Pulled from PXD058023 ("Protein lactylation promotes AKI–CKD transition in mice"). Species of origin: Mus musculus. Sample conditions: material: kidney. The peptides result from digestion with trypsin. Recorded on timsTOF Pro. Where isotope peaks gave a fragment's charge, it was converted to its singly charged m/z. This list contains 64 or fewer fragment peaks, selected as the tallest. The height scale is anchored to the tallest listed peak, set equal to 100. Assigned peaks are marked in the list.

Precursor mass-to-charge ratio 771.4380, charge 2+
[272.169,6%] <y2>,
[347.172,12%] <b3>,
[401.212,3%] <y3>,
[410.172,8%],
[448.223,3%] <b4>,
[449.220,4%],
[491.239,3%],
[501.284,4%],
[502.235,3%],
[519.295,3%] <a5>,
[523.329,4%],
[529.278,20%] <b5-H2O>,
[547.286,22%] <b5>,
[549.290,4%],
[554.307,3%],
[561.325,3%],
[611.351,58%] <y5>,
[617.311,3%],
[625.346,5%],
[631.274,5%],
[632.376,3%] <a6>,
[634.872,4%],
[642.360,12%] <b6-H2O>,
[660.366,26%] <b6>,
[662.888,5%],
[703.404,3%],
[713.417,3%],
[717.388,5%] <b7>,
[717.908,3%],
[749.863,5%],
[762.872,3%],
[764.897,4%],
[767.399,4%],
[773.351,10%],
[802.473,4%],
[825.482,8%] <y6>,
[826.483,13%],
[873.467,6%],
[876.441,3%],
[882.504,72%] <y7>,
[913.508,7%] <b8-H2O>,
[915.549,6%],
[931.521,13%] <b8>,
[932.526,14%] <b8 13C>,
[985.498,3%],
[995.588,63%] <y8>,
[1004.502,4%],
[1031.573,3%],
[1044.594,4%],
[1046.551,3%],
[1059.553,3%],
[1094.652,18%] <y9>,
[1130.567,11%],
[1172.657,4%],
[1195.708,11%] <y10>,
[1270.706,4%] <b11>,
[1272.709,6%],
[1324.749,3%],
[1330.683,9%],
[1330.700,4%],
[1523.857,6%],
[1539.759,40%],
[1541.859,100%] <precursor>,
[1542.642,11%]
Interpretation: FAQTVIGK[+86.0368]PIEPR, 0.90
Mods: hydroxyisobutyrylation on K8
Cleavages seen: 8 of 12
Protein's organism: Mus musculus
Measured neutral mass: 1540.861 Da
Order not fixed by the main ion series: F1-Q3, P9-I10, P12-R13